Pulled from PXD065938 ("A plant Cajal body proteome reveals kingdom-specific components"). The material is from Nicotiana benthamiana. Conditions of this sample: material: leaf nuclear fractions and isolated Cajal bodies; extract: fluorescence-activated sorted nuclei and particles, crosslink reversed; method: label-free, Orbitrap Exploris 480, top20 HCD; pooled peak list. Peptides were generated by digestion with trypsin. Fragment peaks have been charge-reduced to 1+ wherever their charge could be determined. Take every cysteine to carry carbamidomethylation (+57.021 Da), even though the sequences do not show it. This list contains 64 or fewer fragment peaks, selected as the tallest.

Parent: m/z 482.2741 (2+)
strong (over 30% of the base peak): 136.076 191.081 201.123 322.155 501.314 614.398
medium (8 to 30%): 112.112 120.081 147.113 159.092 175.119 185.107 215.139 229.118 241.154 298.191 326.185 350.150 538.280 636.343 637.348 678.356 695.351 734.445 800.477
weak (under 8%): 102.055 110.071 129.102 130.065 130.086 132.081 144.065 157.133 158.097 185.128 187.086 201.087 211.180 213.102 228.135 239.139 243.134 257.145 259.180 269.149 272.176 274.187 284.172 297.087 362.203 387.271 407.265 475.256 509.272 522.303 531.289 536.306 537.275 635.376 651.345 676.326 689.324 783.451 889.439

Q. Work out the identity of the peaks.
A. 175.119 [y1] | 274.187 [y2] | 387.271 [y3] | 501.314 [y4] | 614.398 [y5] | 800.477 [y6] | 350.150 [b2] | 783.451 [y6-NH3] | 322.155 [a2] | 136.076 [imm Y] | 159.092 [imm W]

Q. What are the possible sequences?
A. YWINLVR
Assignment confidence: 0.99

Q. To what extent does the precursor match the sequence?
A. From the calculated m/z, 482.2742, an error of -0.1 ppm follows.

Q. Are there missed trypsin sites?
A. No missed cleavages.